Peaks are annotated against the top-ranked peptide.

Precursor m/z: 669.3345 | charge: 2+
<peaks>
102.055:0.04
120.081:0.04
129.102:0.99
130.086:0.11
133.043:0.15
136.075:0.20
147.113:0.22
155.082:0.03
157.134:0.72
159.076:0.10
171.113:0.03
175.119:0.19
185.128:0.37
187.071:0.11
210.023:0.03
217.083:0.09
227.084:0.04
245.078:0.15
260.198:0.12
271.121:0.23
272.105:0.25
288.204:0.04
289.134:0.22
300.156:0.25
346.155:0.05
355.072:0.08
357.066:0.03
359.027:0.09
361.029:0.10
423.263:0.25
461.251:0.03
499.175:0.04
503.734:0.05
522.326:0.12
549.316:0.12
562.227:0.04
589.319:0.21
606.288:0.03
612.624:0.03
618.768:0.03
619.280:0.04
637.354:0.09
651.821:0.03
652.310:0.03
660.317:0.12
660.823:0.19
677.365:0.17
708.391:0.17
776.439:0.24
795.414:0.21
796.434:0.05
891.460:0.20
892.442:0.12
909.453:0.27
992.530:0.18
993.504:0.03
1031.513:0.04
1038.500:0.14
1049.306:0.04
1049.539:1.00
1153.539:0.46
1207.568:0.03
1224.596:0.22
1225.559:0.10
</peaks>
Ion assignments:
  102.055 imm E
  129.102 y1-H2O
  130.086 y1-NH3
  136.075 imm Y
  147.113 y1
  157.134 a2
  159.076 int. SA
  185.128 b2
  187.071 int. AD
  217.083 int. DE-CO
  245.078 int. DE
  260.198 y2
  300.156 b3
  423.263 y3
  522.326 y4
  637.354 y5
  660.317 precursor-H2O 2+
  660.823 precursor-NH3 2+
  708.391 y6
  795.414 y7
  891.460 y8-H2O
  892.442 y8-NH3
  909.453 y8
  1038.500 y9
  1153.539 y10
  1207.568 y11-NH3
  1224.596 y11
Candidate sequences: {"LADENSADVYLK": 0.99}
Mods: none; Chemical formula: C58H92N14O22; Bonds covered: 11 of 11; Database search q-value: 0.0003; Source protein: Cysteine synthase (cysK, P37887); Location: 23-34; Taxon: Bacillus subtilis; Observed mass: 1336.654 Da; Order taken from the database: none

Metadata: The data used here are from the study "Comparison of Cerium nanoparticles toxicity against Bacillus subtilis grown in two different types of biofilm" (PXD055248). The sample material stems from Bacillus subtilis. Digestion protease: trypsin. Run on Q Exactive.